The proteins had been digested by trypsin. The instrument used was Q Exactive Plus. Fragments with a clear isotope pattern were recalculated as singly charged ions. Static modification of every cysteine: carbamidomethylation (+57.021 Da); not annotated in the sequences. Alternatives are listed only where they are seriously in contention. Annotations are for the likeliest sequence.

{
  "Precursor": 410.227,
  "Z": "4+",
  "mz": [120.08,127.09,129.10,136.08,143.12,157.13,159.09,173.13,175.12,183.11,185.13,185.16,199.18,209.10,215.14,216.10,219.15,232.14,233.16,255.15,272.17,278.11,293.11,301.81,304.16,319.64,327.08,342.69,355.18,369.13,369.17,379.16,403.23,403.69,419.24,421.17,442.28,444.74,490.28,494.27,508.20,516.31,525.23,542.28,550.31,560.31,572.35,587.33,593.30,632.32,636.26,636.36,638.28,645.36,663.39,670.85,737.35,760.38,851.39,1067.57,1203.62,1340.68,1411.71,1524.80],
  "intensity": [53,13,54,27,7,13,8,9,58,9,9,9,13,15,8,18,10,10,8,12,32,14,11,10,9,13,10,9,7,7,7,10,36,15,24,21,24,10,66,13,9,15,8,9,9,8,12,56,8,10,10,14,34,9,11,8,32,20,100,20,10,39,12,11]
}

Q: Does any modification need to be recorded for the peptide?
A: Negative.

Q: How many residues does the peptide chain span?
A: 14 residues.

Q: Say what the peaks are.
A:
m/z 175.12: y1 +R
m/z 304.16: y2 +E
m/z 403.23: y3 +V
m/z 516.31: y4 +I
m/z 645.36: y5 +E
m/z 760.38: y6 +D
m/z 444.74: y7 2+ +K
m/z 1203.62: y10 +ESV
m/z 1340.68: y11 +H
m/z 670.85: y11 2+
m/z 1411.71: y12 +A
m/z 1524.80: y13 +I
m/z 593.30: y10-H2O 2+
m/z 199.18: a2

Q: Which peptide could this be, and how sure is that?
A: {"LIAHESVKDEIVER": "almost certain"}

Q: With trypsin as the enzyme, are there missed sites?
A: Yes, 1: after K8.

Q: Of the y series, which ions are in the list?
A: y1, y2, y3, y4, y5, y6, y7, y10, y11, y12 and y13.

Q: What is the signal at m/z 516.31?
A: m/z 516.31 is identified as y4, representing the last 4 residues (IVER), charge 1+.

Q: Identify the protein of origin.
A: aldehyde dehydrogenase (NAD(+)) (GNQ48_17935, A0A263PR31), residues 325 to 338; the same sequence is also encoded elsewhere (other genes: 7).